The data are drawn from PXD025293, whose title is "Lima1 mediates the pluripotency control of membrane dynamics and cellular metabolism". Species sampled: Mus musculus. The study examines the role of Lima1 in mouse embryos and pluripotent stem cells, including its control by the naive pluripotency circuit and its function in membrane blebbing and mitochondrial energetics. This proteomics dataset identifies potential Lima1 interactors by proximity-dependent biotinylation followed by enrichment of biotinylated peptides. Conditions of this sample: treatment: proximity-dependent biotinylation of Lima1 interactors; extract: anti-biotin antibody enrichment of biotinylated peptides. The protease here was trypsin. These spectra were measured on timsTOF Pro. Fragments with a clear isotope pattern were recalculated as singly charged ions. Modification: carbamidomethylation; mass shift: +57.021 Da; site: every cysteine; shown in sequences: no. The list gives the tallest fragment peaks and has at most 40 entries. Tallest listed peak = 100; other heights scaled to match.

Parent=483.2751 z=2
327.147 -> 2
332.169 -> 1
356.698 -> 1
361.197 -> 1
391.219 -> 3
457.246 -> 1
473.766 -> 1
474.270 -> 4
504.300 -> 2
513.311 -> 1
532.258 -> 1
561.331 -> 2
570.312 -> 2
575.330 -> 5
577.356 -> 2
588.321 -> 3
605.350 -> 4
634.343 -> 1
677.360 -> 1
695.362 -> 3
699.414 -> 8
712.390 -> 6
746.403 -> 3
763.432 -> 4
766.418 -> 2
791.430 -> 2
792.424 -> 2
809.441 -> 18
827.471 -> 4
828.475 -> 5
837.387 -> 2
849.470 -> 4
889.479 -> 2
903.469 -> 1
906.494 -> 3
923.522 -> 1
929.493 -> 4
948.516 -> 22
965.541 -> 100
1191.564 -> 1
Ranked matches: {"RPHITWR": 0.99}
Formula: C44H68N16O9
Theoretical neutral mass: 964.5355 Da
Cleavages seen: 6 of 6
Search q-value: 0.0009
Measured neutral mass: 964.536 Da
Labelled peaks:
327.147 -> 2 "none"
332.169 -> 1 "none"
356.698 -> 1 "y5^2+"
361.197 -> 1 "y2"
391.219 -> 3 "b3"
457.246 -> 1 "none"
473.766 -> 1 "none"
474.270 -> 4 "p-H2O^2+"
504.300 -> 2 "b4"
513.311 -> 1 "none"
532.258 -> 1 "none"
561.331 -> 2 "none"
570.312 -> 2 "none"
575.330 -> 5 "y4"
577.356 -> 2 "a5"
588.321 -> 3 "b5-NH3"
605.350 -> 4 "b5"
634.343 -> 1 "none"
677.360 -> 1 "none"
695.362 -> 3 "y5-NH3"
699.414 -> 8 "none"
712.390 -> 6 "y5"
746.403 -> 3 "none"
763.432 -> 4 "a6"
766.418 -> 2 "none"
791.430 -> 2 "b6"
792.424 -> 2 "none"
809.441 -> 18 "y6"
827.471 -> 4 "none"
828.475 -> 5 "none"
837.387 -> 2 "none"
849.470 -> 4 "none"
889.479 -> 2 "none"
903.469 -> 1 "none"
906.494 -> 3 "none"
923.522 -> 1 "none"
929.493 -> 4 "none"
948.516 -> 22 "none"
965.541 -> 100 "p"
1191.564 -> 1 "none"